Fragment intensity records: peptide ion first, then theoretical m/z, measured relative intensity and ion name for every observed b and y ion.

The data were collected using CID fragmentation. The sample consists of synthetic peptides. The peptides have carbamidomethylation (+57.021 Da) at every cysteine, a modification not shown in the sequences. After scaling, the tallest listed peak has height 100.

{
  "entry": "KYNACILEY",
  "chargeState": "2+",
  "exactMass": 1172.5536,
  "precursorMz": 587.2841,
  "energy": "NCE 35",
  "x": [182.081,239.126,292.166,311.124,319.142,375.684,406.208,424.208,432.226,477.246,496.747,537.292,637.276,697.323,750.360,768.360,863.444,882.403,992.487,1045.466],
  "intensity": [21,1,2,13,1,2,5,15,9,11,43,6,9,8,33,3,62,1,100,1],
  "ion": ["y1","b4 2+","b2","y2","b5 2+","b6 2+","b3","y3","b7 2+","b4","b8 2+","y4","b5","y5","b6","y6","b7","y7","b8","y8"]
}

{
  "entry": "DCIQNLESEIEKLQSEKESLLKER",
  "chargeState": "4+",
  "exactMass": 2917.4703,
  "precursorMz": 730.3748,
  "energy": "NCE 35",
  "x": [220.146,249.157,273.174,276.065,292.171,304.162,373.232,377.884,389.149,406.894,432.257,437.753,449.581,487.275,501.801,517.208,545.341,566.322,609.838,610.683,631.250,653.697,658.425,673.867,725.348,730.340,730.409,744.334,745.457,754.358,763.416,786.882,792.053,794.457,829.748,858.978,872.446,873.377,874.499,894.428,915.460,915.520,960.409,1002.594,1023.557,1088.079,1089.452,1131.034,1131.637,1144.621,1187.576,1201.642,1202.536,1218.669,1244.118,1265.672,1308.165,1331.578,1346.727,1459.673,1587.906],
  "intensity": [1,2,1,75,1,4,13,1,30,2,9,2,1,6,18,10,15,5,16,23,14,27,9,27,1,1,1,13,15,4,100,6,3,22,7,22,8,10,16,8,34,34,3,5,33,24,10,1,4,13,3,28,11,2,1,1,1,2,1,1,1],
  "ion": ["y5 3+","y6 3+","y4 2+","b2","y7 3+","y2","y6 2+","y9 3+","b3","y10 3+","y3","y7 2+","y11 3+","y12 3+","y8 2+","b4","y4","y9 2+","y10 2+","y15 3+","b5","y16 3+","y5","y11 2+","b18 3+","b12 2+","y12 2+","b6","y6","b19 3+","y19 3+","b13 2+","b20 3+","y13 2+","b21 3+","y14 2+","b22 3+","b7","y7","b15 2+","b23 3+","y15 2+","b8","y8","y17 2+","y18 2+","b9","b19 2+","y9","y19 2+","b20 2+","y20 2+","b10","y10","b21 2+","y21 2+","b22 2+","b11","y11","b12","y13"]
}

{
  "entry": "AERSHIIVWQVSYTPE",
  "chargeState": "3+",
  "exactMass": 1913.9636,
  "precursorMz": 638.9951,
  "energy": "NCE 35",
  "x": [179.098,201.087,245.113,291.143,346.161,347.685,357.188,404.227,444.220,453.761,509.224,546.801,581.279,596.256,610.830,660.365,694.363,695.325,703.881,736.383,779.899,785.412,807.447,823.383,835.936,884.462,906.516,922.471,1009.463,1092.595,1108.531,1220.653,1221.615,1319.722,1569.817],
  "intensity": [1,1,19,1,3,1,1,2,1,3,1,2,1,3,4,6,1,1,3,1,1,7,1,1,100,1,1,1,1,1,1,1,1,1,1],
  "ion": ["b3 2+","b2","y2","b5 2+","y3","b6 2+","b3","b7 2+","b4","b8 2+","y4","b9 2+","b5","y5","b10 2+","b11 2+","b6","y6","b12 2+","y12 2+","y13 2+","b13 2+","b7","y7","b14 2+","b15 2+","b8","y15 2+","y8","b9","y9","b10","y10","b11","b13"]
}

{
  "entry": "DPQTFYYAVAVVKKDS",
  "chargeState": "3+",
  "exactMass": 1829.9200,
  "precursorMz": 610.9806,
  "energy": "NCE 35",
  "x": [175.090,213.087,221.077,239.137,338.205,341.146,349.172,373.724,423.258,442.193,458.777,477.267,540.308,576.335,589.262,621.840,675.404,695.374,745.898,746.441,752.325,805.932,809.927,845.509,858.454,863.446,915.388,916.546,986.425,1079.609,1085.494,1156.531,1242.673,1255.599,1354.668],
  "intensity": [1,3,1,1,1,3,3,4,3,6,5,5,34,22,7,29,7,55,100,100,2,1,42,3,2,3,2,4,4,1,2,1,1,1,1],
  "ion": ["y3 2+","b2","y2","y4 2+","y6 2+","b3","y3","y7 2+","y8 2+","b4","y9 2+","y4","y10 2+","y5","b5","y11 2+","y6","y12 2+","y13 2+","y7","b6","b14 2+","y14 2+","y8","y15 2+","b15 2+","b7","y9","b8","y10","b9","b10","y11","b11","b12"]
}

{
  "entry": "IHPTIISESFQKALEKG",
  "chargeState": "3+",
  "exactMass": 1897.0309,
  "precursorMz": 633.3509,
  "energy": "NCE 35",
  "x": [204.134,225.129,251.150,259.153,323.200,333.177,338.213,348.203,381.729,387.229,446.250,446.261,449.251,489.766,504.280,517.298,562.335,563.301,568.801,612.317,627.330,645.393,668.859,675.419,691.377,725.401,726.896,762.451,773.452,775.925,783.438,824.451,847.959,891.493,892.981,920.520,978.525,1007.552,1125.594,1136.595,1223.627,1253.652,1336.711,1449.795],
  "intensity": [1,1,15,1,1,1,1,1,1,1,1,1,1,1,2,1,1,1,1,2,1,1,1,1,1,1,1,1,1,1,1,100,2,1,1,1,1,1,1,1,1,1,1,1],
  "ion": ["y2","b4 2+","b2","y5 2+","y6 2+","y3","b6 2+","b3","b7 2+","y7 2+","b8 2+","y4","b4","b9 2+","y9 2+","y5","b5","b10 2+","y10 2+","y11 2+","b11 2+","y6","y12 2+","b6","b12 2+","y13 2+","b13 2+","b7","y7","y14 2+","b14 2+","y15 2+","b15 2+","b8","y16 2+","y8","b9","y9","b10","y10","y11","b11","y12","y13"]
}

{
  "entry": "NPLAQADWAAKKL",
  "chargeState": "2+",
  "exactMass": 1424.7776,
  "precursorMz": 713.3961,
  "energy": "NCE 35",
  "x": [212.103,260.197,325.187,388.292,396.224,416.240,459.329,524.283,530.366,551.306,583.801,595.320,607.848,647.849,656.375,716.445,831.472,896.426,902.509,967.463,1030.568,1038.500,1101.605,1166.595,1214.689,1294.690,1311.742],
  "intensity": [5,21,30,16,26,1,15,19,13,12,8,20,38,44,100,10,21,12,35,22,44,34,69,25,9,1,1],
  "ion": ["b2","y2","b3","y3","b4","y7 2+","y4","b5","y5","y10 2+","b11 2+","b6","y11 2+","b12 2+","y12 2+","y6","y7","b8","y8","b9","y9","b10","y10","b11","y11","b12","y12"]
}

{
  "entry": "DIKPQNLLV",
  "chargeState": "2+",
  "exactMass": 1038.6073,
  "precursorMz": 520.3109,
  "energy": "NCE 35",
  "x": [229.118,231.170,291.666,344.254,348.687,357.213,405.229,406.255,454.266,458.297,461.771,582.325,586.356,683.409,696.367,809.452,811.504,922.536,924.588],
  "intensity": [6,12,1,2,2,6,30,4,8,4,100,3,1,16,4,34,20,10,1],
  "ion": ["b2","y2","b5 2+","y3","b6 2+","b3","b7 2+","y7 2+","b4","y4","b8 2+","b5","y5","y6","b6","b7","y7","b8","y8"]
}

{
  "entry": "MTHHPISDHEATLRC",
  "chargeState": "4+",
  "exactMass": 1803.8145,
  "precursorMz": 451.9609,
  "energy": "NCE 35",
  "x": [168.078,179.048,202.094,224.620,233.095,254.110,275.144,302.637,307.141,310.663,334.487,335.150,352.828,359.179,363.498,370.154,375.184,395.842,401.193,402.695,419.521,443.714,448.234,460.208,479.230,501.227,507.213,524.916,528.738,542.932,544.743,549.281,558.599,593.259,601.285,604.266,620.318,628.777,649.812,679.301,717.350,718.341,749.361,804.382,886.420,919.409,1001.447,1088.479,1201.563],
  "intensity": [1,7,1,1,12,4,17,2,1,3,2,19,20,10,2,8,8,100,8,7,61,69,1,8,34,2,34,48,43,13,22,56,84,10,6,3,47,2,36,4,1,18,10,1,1,3,1,1,1],
  "ion": ["y2 2+","y1","b5 3+","y3 2+","b2","b4 2+","y4 2+","b5 2+","b8 3+","y5 2+","y8 3+","y2","b9 3+","b6 2+","y9 3+","b3","y6 2+","b10 3+","y10 3+","b7 2+","b11 3+","y7 2+","y3","b8 2+","y12 3+","y8 2+","b4","y13 3+","b9 2+","b14 3+","y9 2+","y4","y14 3+","b10 2+","y10 2+","b5","y5","b11 2+","y11 2+","b12 2+","b6","y12 2+","y6","b7","y7","b8","y8","y9","y10"]
}

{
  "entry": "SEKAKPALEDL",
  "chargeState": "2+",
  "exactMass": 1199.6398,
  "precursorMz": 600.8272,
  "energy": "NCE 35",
  "x": [217.082,247.129,272.658,321.184,345.177,376.171,393.224,413.245,416.214,477.766,489.255,492.790,535.280,544.309,557.311,560.293,641.362,657.345,712.399,785.440,825.483,856.477,954.525,984.572,1069.552],
  "intensity": [4,7,1,1,6,3,1,2,23,25,3,37,100,39,4,2,1,33,6,14,22,30,13,8,2],
  "ion": ["b2","y2","b5 2+","b6 2+","b3","y3","y7 2+","b8 2+","b4","b9 2+","y4","y9 2+","b10 2+","b5","y10 2+","y5","b6","y6","b7","y7","b8","y8","b9","y9","b10"]
}

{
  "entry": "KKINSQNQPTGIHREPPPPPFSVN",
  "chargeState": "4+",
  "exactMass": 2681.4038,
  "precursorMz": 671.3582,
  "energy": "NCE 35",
  "x": [232.129,242.666,257.197,286.182,319.161,350.211,370.281,380.544,399.551,407.233,437.246,466.230,471.262,482.932,484.324,496.265,515.272,534.966,563.282,570.312,571.356,577.980,581.306,610.331,618.822,642.682,655.365,660.335,662.006,675.033,687.352,699.415,704.692,707.383,723.894,739.734,757.388,771.717,772.404,788.757,809.412,817.768,822.928,850.791,866.466,871.455,914.992,935.484,941.516,951.493,963.519,992.505,1012.045,1038.569,1060.572,1080.536,1182.632,1196.638,1213.614,1226.148,1236.637,1309.722,1731.925],
  "intensity": [3,1,1,1,1,1,1,1,1,1,1,1,9,2,1,1,1,1,1,1,1,10,1,8,1,2,2,6,2,2,1,1,1,11,1,9,3,1,1,28,1,93,1,100,4,16,1,1,3,2,1,3,2,1,1,1,1,1,1,1,1,1,1],
  "ion": ["y2","b4 2+","b2","b5 2+","y3","b6 2+","b3","b10 3+","b11 3+","b7 2+","b12 3+","y4","b8 2+","b13 3+","b4","y13 3+","y14 3+","b14 3+","y5","b10 2+","b5","b15 3+","y16 3+","b16 3+","y11 2+","b17 3+","b12 2+","y6","y18 3+","b18 3+","y12 2+","b6","y19 3+","b19 3+","b13 2+","b20 3+","y7","y21 3+","y14 2+","b21 3+","y22 3+","b22 3+","y15 2+","b23 3+","b15 2+","y16 2+","b16 2+","y17 2+","b8","y9","b17 2+","y18 2+","b18 2+","b9","b19 2+","y10","b21 2+","b11","y22 2+","b22 2+","y11","b12","b15"]
}